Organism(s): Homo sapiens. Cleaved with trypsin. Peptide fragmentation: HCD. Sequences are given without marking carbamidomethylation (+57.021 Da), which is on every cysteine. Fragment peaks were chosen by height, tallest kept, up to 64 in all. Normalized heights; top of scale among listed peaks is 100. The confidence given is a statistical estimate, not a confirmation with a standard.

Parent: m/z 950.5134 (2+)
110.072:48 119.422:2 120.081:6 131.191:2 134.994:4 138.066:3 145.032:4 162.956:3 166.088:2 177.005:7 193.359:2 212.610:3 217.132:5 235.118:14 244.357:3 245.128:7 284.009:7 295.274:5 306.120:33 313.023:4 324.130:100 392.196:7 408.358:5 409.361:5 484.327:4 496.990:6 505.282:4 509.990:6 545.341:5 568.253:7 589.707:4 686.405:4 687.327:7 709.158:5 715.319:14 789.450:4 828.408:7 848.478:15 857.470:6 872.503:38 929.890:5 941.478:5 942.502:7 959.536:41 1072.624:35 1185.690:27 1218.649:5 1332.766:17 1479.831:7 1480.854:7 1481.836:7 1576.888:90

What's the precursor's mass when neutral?
M = (m/z − 1.00728) × 2 = 1899.012 Da.

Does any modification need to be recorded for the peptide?
None.

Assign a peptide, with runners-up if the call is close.
DAHPFFLLSPVMGLLSR
Assignment confidence: 99%
Could also be: none

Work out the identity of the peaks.
110.07 (immonium H), 120.08 (immonium F), 235.12 (internal-HP), 245.13 (y2-NH3), 306.12 (b3-H2O), 324.13 (b3), 392.20 (internal-PFF), 505.28 (internal-PFFL), 545.34 (y5), 568.25 (b5), 687.33 (a6), 715.32 (b6), 828.41 (b7), 848.48 (y15-H2O^2), 857.47 (y15^2), 872.50 (y8), 941.48 (b8), 942.50 (y9-NH3), 959.54 (y9), 1072.62 (y10), 1185.69 (y11), 1332.77 (y12), 1479.83 (y13), 1576.89 (y14)

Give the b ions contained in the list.
b3, b5, b6, b7 and b8.

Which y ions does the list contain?
y5, y8, y9, y10, y11, y12, y13, y14 and y15.

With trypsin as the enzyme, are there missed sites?
Zero.

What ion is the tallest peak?
The signal at m/z 324.130 is annotated b3: the first 3 residues (DAH), charge 1+.